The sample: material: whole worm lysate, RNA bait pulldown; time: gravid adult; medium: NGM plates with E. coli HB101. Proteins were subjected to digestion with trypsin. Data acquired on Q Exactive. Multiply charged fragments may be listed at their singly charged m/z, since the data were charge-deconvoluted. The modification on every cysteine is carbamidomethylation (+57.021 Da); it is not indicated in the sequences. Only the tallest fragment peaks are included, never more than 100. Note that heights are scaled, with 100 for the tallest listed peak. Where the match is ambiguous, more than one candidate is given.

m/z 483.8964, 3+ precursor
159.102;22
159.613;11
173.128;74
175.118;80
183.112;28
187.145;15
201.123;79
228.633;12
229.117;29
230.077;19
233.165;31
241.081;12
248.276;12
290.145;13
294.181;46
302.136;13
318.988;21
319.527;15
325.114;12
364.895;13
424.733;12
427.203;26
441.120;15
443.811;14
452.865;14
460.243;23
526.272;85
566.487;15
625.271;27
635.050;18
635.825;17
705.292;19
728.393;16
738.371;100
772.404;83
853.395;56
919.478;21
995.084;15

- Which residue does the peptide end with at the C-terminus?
  That is arginine (R).

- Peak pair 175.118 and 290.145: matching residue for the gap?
  Here the gap is 115.027, a match for aspartate (D) with its residue mass of 115.027.

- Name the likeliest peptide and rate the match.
  NDSDVFFVVHDR (near certain)

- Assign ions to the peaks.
  175.118 y1, 230.077 b2, 290.145 y2, 302.136 internal SDV, 427.203 y3, 460.243 y7 2+, 526.272 y4, 772.404 y6, 919.478 y7